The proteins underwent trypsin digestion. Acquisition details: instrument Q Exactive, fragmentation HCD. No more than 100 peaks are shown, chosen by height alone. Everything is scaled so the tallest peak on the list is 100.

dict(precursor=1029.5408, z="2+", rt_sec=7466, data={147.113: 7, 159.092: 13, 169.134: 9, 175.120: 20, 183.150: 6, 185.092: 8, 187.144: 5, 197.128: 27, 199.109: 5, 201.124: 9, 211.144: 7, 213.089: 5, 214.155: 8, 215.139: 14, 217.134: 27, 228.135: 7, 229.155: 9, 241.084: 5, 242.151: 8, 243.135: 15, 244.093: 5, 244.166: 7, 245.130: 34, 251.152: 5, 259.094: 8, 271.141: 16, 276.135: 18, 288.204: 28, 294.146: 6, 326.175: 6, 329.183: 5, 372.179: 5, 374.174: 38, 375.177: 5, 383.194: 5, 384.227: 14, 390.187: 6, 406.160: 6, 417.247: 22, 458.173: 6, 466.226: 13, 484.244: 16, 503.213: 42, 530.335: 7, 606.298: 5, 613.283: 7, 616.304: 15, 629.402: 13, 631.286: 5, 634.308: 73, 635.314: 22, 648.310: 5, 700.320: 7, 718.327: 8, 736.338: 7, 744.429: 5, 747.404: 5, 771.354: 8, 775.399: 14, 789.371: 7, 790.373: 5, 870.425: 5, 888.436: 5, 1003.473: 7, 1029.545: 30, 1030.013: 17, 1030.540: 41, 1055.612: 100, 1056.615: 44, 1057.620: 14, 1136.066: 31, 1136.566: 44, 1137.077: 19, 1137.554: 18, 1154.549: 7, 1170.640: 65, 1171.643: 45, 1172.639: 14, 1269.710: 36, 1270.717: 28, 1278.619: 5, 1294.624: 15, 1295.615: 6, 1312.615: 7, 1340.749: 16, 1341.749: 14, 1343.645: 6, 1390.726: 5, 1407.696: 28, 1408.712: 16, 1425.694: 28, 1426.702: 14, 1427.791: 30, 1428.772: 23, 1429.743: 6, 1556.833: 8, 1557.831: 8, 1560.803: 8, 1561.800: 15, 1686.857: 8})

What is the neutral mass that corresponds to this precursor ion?
In daltons, 2057.067, from (m/z − 1.00728) × 2.

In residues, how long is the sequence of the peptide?
19 residues.

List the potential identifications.
LGTTEESAVDPLTDVIELR
Reliability: 95%
Not ruled out: -

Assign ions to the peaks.
m/z 175.120: y1
m/z 288.204: y2
m/z 417.247: y3
m/z 530.335: y4
m/z 629.402: y5
m/z 744.429: y6
m/z 1055.612: y9
m/z 1170.640: y10
m/z 1269.710: y11
m/z 1340.749: y12
m/z 1427.791: y13
m/z 1556.833: y14
m/z 718.327: b7
m/z 789.371: b8
m/z 888.436: b9
m/z 1003.473: b10
m/z 484.244: b5-H2O
m/z 613.283: b6-H2O
m/z 700.320: b7-H2O
m/z 771.354: b8-H2O
m/z 870.425: b9-H2O
m/z 244.166: a3
m/z 1029.545: parent^2+
m/z 326.175: internal-DPL
m/z 383.194: internal-AVDP
m/z 790.373: b8 M+1
m/z 1056.615: y9 M+1
m/z 1057.620: y9 M+2
m/z 1171.643: y10 M+1
m/z 1172.639: y10 M+2
m/z 1270.717: y11 M+1
m/z 1341.749: y12 M+1
m/z 1557.831: y14 M+1

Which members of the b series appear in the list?
b7, b8, b9 and b10.

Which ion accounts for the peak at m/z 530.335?
The peak at m/z 530.335 is assigned to y4, which represents the last 4 residues (IELR), charge 1+.

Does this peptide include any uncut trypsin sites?
The peptide contains none.